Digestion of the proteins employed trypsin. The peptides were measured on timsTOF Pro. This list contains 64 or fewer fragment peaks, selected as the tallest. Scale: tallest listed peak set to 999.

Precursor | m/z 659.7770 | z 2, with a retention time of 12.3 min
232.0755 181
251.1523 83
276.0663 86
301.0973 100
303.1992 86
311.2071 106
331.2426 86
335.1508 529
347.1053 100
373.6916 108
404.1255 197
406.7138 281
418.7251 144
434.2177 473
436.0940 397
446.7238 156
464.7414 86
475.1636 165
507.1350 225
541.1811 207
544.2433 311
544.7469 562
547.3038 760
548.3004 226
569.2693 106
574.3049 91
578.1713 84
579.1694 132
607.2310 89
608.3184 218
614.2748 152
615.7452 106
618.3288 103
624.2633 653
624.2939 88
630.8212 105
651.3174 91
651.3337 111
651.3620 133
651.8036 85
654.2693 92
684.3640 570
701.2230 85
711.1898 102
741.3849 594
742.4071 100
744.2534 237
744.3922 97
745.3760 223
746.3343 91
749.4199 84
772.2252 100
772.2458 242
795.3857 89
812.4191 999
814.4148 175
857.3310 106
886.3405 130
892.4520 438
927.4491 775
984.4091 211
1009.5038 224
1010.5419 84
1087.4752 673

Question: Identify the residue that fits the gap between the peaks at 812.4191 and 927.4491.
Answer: The gap amounts to 115.0300; the matching residue is aspartate (D) at residue mass 115.0269.

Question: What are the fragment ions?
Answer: 812.4191 = y7; 927.4491 = y8; 547.3038 = y4; 1087.4752 = y9; 624.2633 = y10++; 741.3849 = y6; 684.3640 = y5; 335.1508 = y2; 434.2177 = y3; 436.0940 = int C(cam)C(cam)D; 544.2433 = y9++; 406.7138 = y7++; 772.2458 = b7; 744.2534 = a7; 507.1350 = b4; 984.4091 = b9; 404.1255 = int C(cam)DAG; 232.0755 = b2; 615.7452 = y10-NH3++; 347.1053 = int C(cam)DA; 795.3857 = y7-NH3; 276.0663 = int C(cam)D; 578.1713 = b5; 251.1523 = int HI

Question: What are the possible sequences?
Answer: AC(cam)C(cam)DAGHIVC(cam)R
Confidence: 99%
Also possible: none found

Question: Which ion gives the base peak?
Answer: The annotation at m/z 812.4191 is y7, which stands for the last 7 residues (AGHIVCR), charge 1+.

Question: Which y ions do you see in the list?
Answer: y2, y3, y4, y5, y6, y7, y8, y9 and y10.